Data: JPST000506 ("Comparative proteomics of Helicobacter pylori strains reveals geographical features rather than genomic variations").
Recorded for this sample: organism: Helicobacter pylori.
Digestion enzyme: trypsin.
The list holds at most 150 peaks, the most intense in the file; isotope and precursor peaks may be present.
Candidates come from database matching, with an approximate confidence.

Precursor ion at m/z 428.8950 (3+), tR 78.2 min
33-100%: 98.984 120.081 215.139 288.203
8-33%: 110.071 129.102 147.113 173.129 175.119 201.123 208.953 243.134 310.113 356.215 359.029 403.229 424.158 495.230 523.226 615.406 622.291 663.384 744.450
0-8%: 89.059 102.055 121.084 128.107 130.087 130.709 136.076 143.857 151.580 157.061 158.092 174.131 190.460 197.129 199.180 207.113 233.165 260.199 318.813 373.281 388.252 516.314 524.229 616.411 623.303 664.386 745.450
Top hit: (+57.02)-DHGGVVFIDLR [35%]; or DH(+57.02)GGVVFIDLR [30%]; or D(+57.02)HGGVVFIDLR [10%]; or something unlisted [25%]
Too few site-determining ions to place the modification firmly.
Ions assigned for the leading candidate:
imm H	110.071
imm F	120.081
imm F 13C	121.084
y1-NH3+	158.092
y1+	175.119
y2+	288.203
b2+	310.113
y3+	403.229
b4+	424.158
a5+	495.230
y4+	516.314
b5+	523.226
b5+ 13C	524.229
b6+	622.291
y5+	663.384
y5+ 13C	664.386